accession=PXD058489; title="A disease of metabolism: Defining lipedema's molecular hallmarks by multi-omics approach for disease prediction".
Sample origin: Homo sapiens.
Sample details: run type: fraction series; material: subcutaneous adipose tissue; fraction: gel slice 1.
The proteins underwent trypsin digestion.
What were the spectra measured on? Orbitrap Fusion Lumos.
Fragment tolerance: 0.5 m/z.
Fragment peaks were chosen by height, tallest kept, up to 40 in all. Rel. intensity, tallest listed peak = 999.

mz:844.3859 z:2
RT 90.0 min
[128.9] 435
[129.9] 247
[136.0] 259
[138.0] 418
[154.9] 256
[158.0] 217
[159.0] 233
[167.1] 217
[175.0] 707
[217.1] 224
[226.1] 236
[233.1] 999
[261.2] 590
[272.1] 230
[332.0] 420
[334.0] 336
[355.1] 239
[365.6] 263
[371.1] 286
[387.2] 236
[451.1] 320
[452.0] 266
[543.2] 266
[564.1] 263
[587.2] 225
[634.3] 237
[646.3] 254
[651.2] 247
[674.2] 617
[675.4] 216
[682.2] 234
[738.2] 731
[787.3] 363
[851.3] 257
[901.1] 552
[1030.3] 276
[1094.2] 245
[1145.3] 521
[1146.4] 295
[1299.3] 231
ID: IFAM(+15.99)DENLSSIM(+15.99)ER (99%)
Monoisotopic mass: 1686.7593 Da; Share of listed intensity explained: 38%; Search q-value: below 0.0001; Species: Homo sapiens; Residues whose order the peaks leave open: I1-F2, M4-D5, E6-N7, M12-E13
Marked peaks:
[128.9] 435 <unknown>
[129.9] 247 <unknown>
[136.0] 259 <unknown>
[138.0] 418 <unknown>
[154.9] 256 <unknown>
[158.0] 217 <y1-NH3>
[159.0] 233 <unknown>
[167.1] 217 <unknown>
[175.0] 707 <y1>
[217.1] 224 <unknown>
[226.1] 236 <unknown>
[233.1] 999 <a2>
[261.2] 590 <b2>
[272.1] 230 <unknown>
[332.0] 420 <b3>
[334.0] 336 <unknown>
[355.1] 239 <unknown>
[365.6] 263 <unknown>
[371.1] 286 <unknown>
[387.2] 236 <unknown>
[451.1] 320 <y3>
[452.0] 266 <unknown>
[543.2] 266 <unknown>
[564.1] 263 <y4>
[587.2] 225 <unknown>
[634.3] 237 <y5-NH3>
[646.3] 254 <unknown>
[651.2] 247 <y5>
[674.2] 617 <unknown>
[675.4] 216 <unknown>
[682.2] 234 <unknown>
[738.2] 731 <y6>
[787.3] 363 <unknown>
[851.3] 257 <y7>
[901.1] 552 <unknown>
[1030.3] 276 <unknown>
[1094.2] 245 <y9>
[1145.3] 521 <unknown>
[1146.4] 295 <unknown>
[1299.3] 231 <unknown>